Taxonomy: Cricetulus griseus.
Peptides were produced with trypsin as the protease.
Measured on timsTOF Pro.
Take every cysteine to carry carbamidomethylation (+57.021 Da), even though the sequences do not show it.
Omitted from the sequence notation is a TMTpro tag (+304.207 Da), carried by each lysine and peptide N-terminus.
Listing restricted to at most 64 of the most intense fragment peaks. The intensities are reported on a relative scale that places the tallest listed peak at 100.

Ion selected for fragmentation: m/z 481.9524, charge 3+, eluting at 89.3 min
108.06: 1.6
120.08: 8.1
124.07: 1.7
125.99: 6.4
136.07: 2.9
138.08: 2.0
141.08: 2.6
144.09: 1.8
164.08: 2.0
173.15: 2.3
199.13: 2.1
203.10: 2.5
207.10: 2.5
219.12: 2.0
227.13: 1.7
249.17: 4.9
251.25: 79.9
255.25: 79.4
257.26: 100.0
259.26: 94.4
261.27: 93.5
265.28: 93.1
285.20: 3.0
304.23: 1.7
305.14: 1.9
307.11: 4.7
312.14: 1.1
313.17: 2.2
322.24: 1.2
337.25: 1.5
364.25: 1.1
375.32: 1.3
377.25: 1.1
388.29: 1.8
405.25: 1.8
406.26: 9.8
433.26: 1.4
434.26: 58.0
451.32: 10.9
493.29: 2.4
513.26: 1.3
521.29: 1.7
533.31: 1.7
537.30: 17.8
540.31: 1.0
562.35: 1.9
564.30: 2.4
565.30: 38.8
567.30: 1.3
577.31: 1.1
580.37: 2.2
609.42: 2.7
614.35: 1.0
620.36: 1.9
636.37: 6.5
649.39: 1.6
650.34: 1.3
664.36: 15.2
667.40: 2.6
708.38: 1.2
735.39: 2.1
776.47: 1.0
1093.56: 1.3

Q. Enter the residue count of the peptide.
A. A total of 7 residues.

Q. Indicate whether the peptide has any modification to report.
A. No reportable modification.

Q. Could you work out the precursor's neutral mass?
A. 1442.835 Da, obtained as 3 × (m/z − 1.00728).

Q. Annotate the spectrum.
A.
451.32 → y_1 +K
580.37 → y_2 +E
667.40 → y_3 +S
434.26 → b_1 +E
565.30 → b_2 +M
664.36 → b_3 +V
562.35 → y_2-H2O
406.26 → a_1
537.30 → a_2
636.37 → a_3

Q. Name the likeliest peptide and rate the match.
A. EMVLSEK
Assignment confidence: almost certain, 98%
Other candidates: -

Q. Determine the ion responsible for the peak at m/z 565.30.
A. The ion at m/z 565.30 is b_2, corresponding to the first 2 residues (EM), charge 1+.